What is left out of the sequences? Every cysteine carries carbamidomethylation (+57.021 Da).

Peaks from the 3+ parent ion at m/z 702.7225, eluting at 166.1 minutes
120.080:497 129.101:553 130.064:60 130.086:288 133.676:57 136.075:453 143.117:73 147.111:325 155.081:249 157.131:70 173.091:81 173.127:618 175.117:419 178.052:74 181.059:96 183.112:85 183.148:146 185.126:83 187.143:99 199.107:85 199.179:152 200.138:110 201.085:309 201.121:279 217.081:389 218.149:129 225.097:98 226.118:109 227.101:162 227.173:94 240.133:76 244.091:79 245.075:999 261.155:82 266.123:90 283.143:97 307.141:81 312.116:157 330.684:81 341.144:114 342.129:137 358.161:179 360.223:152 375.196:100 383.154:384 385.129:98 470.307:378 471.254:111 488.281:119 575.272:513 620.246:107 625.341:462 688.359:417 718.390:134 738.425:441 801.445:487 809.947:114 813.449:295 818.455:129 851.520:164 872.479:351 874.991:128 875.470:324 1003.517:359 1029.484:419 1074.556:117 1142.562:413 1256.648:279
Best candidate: DELLSARDEILLLHQAAAK
Posterior probability: 0.99
Modified residues: none
Chemical formula: C92H156N26O30
Calculated monoisotopic mass: 2105.1481 Da
Mass error: -1.1 ppm
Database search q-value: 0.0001
Protein: Sarcolemmal membrane-associated protein (SLMAP, Q14BN4)
Residues: 575-593
Taxon: Homo sapiens
Precursor neutral mass: 2105.146 Da
Order not fixed by the main ion series: D1-E2, S5-E9
Peak annotations: 147.111 (y1); 218.149 (y2); 360.223 (y4); 488.281 (y5); 625.341 (y6); 738.425 (y7); 851.520 (y8); 818.455 (y15^2); 874.991 (y16^2); 245.075 (b2); 358.161 (b3); 471.254 (b4); 1029.484 (b9); 1142.562 (b10); 809.947 (b14^2); 129.101 (y1-H2O); 130.086 (y1-NH3); 200.138 (y2-H2O); 201.121 (y2-NH3); 217.081 (a2)

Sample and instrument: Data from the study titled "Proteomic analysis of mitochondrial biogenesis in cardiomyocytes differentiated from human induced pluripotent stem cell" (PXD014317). Species listed for the study: Homo sapiens and Mus musculus. Sample conditions: material: iPSC-derived cardiomyocytes; time: day 40 of differentiation; extract: mitochondria-enriched protein extract. Enzyme: trypsin. Analysis was carried out on Q Exactive.